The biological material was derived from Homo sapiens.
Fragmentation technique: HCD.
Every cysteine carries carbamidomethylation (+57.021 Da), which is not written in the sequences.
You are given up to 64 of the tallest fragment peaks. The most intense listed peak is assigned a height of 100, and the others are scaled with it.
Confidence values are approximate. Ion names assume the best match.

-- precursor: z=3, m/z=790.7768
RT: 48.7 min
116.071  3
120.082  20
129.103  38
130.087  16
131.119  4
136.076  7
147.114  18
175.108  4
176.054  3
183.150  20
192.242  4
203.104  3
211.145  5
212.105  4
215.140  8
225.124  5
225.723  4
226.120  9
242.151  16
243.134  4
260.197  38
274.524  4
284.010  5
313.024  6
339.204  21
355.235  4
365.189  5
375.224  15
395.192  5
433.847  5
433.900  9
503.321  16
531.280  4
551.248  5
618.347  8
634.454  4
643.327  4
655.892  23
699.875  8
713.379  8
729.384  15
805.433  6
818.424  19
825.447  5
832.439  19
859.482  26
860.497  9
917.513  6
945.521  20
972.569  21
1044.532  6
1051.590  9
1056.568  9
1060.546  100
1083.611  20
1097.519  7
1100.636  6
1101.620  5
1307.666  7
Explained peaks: 147.114 (y1 +K), 260.197 (y2 +L), 375.224 (y3 +D), 503.321 (y4 +K), 618.347 (y5 +D), 859.482 (y7 +LQ), 972.569 (y8 +L), 1100.636 (y9 +Q), 655.892 (y11^2+ +PL), 699.875 (b12^2+), 129.103 (y1-H2O), 130.087 (y1-NH3), 729.384 (y6-NH3), 365.189 (y6-NH3^2+), 1083.611 (y9-NH3), 339.204 (int(PLQ)), 355.235 (int(LQL)), 120.082 (Imm-F)
Hits:
1) IN(deam)VKQTFIDPLQLLQDKDLK [medium]
2) INVKQ(deam)TFIDPLQLLQDKDLK [very low]
Positional isomers that this scan does not fully resolve.
Species: Homo sapiens
Neutral mass: 2369.309 Da